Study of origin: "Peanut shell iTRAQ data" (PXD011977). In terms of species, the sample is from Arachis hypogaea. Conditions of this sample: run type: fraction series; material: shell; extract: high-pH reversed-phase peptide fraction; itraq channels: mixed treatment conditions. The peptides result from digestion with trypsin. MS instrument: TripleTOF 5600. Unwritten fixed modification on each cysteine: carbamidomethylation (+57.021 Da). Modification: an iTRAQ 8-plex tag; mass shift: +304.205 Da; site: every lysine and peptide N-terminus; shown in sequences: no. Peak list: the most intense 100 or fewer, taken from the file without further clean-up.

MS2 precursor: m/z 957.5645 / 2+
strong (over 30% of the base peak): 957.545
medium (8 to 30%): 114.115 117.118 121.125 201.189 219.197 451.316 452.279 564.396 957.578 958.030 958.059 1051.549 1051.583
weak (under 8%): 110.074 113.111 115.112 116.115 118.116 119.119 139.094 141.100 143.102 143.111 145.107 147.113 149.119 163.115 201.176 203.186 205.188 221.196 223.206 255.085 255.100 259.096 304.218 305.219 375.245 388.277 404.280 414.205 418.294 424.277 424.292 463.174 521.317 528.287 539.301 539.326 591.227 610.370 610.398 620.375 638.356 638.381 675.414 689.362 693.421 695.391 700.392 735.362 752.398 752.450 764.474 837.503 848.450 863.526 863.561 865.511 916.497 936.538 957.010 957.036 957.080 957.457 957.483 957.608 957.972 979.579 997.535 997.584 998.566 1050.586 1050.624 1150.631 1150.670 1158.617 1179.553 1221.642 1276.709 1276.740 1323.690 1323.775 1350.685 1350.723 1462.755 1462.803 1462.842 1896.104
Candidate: FSVGGLADVAEIK (very strong, 99%)
Mods: only the fixed ones
Calculated mass: 1913.1083 Da
Bonds covered: 10 of 12
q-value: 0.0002
Residues the ladder does not order: G5-L6, A10-E11
Matched peaks:
| m/z | ion |
|---|---|
| 113.11 | reporter ion |
| 114.12 | reporter ion |
| 115.11 | reporter ion |
| 116.12 | reporter ion |
| 117.12 | reporter ion |
| 118.12 | reporter ion |
| 119.12 | reporter ion |
| 424.29 | a1 |
| 451.32 | y1 |
| 452.28 | b1 |
| 539.30 | b2 |
| 564.40 | y2 |
| 610.37 | y9++ |
| 610.40 | a3 |
| 620.38 | b3-H2O |
| 638.38 | b3 |
| 695.39 | b4 |
| 764.47 | y4 |
| 863.56 | y5 |
| 865.51 | b6 |
| 936.54 | b7 |
| 1051.58 | b8 |
| 1150.63 | b9 |
| 1276.74 | y10 |
| 1350.72 | b11 |
| 1462.84 | y12 |